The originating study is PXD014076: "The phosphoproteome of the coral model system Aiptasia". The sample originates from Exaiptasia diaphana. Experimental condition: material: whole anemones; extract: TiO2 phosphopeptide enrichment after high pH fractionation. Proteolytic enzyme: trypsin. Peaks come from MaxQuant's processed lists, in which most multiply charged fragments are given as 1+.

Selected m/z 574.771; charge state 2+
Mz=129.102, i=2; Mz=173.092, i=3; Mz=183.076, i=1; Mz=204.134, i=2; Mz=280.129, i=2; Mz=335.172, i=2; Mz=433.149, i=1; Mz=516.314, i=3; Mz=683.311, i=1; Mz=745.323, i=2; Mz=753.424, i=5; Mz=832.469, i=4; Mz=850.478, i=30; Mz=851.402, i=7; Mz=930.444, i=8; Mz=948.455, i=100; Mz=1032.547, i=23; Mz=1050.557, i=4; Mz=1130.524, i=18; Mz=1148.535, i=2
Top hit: EAPPAS[+79.9663]PSKGK
Chance of being right: 98%
Calculated monoisotopic mass: 1147.5275 Da
Share of listed intensity explained: 76%
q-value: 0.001
Source protein: Macro domain-containing protein (A0A913XVY8)
Protein's organism: Exaiptasia diaphana
Identified fragments: [(129.102, "y1-H2O+"), (173.092, "a2+"), (183.076, "b2-H2O+"), (204.134, "y2+"), (280.129, "b3-H2O+"), (433.149, "int PPAS[+79.9663]"), (516.314, "y5+"), (683.311, "y6+"), (753.424, "y8-H3PO4+"), (850.478, "y9-H3PO4+"), (851.402, "y8+"), (930.444, "y9-H2O+"), (948.455, "y9+"), (1148.535, "prec+")]